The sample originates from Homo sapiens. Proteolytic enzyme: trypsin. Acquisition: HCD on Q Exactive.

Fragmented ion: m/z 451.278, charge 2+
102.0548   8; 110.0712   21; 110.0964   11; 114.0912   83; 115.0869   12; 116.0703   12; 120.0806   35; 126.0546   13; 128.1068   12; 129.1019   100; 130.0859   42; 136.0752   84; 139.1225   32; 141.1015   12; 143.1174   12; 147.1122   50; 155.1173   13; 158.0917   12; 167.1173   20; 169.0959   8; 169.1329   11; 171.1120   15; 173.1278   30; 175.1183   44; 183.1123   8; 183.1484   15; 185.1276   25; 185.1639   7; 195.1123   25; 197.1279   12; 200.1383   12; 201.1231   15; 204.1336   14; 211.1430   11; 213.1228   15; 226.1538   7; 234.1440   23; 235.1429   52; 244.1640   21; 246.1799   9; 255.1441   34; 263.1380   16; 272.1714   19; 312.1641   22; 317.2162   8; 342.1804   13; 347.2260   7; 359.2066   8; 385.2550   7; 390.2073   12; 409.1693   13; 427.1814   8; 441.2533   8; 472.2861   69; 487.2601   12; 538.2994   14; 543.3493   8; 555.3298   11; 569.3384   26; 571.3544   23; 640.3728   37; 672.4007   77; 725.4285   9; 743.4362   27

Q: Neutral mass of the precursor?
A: In daltons, 900.541, from (m/z − 1.00728) × 2.

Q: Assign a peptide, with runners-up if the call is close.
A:
- (+26.02)-KGFPVLSK (good)

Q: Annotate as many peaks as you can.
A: y_1+ 147.11, y_2+ 234.14, y_3+ 347.23, y_5+ 543.35, b_1+ 155.12, b_3+ 359.21, b_5+ 555.33, y_1-H2O+ 129.10, y_1-NH3+ 130.09, y_6-H2O+ 672.40, b_2-NH3+ 195.11, b_3-NH3+ 342.18, b_5-NH3+ 538.30, imm. F 120.08

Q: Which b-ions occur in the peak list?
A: b1, b3 and b5.